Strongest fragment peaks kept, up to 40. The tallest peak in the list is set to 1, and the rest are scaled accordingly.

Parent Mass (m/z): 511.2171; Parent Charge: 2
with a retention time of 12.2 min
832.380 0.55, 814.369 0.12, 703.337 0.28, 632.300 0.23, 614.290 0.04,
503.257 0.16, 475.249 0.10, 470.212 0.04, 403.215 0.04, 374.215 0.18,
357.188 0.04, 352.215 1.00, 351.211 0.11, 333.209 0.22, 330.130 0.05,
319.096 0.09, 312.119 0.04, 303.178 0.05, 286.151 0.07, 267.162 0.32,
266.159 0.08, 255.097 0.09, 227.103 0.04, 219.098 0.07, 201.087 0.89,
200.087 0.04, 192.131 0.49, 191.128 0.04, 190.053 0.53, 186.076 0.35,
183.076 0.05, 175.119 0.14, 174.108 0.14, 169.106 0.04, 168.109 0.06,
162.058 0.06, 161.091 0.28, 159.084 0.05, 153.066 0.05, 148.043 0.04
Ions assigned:
a1: 162.058
y1: 175.119
b1: 190.053
b2-CH4SO: 255.097
y2-NH3: 286.151
y2: 303.178
int(EAE-H2O): 312.119
b2: 319.096
int(EAE): 330.130
y3-NH3: 357.188
y3: 374.215
y4: 503.257
y5-H2O: 614.290
y5: 632.300
y6: 703.337
y7-H2O: 814.369
y7: 832.380
Best candidate: [Acetyl]-M[Oxidation]EAEEAQR
Certainty: very high
Modifications: acetylation on the N-terminus and oxidation on M1 | Calculated mass: 1020.4182 Da | Precursor mass error: +1.4 ppm | Explained intensity: 37% | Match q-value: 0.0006 | Observed mass: 1020.420 Da | Order not shown by the fragments: none

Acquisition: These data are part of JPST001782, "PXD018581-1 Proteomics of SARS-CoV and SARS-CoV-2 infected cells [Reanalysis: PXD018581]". Sample conditions: organism: Homo sapiens; strain: H1299; material: cells. The sample was digested using trypsin. The instrument was Q Exactive HF-X.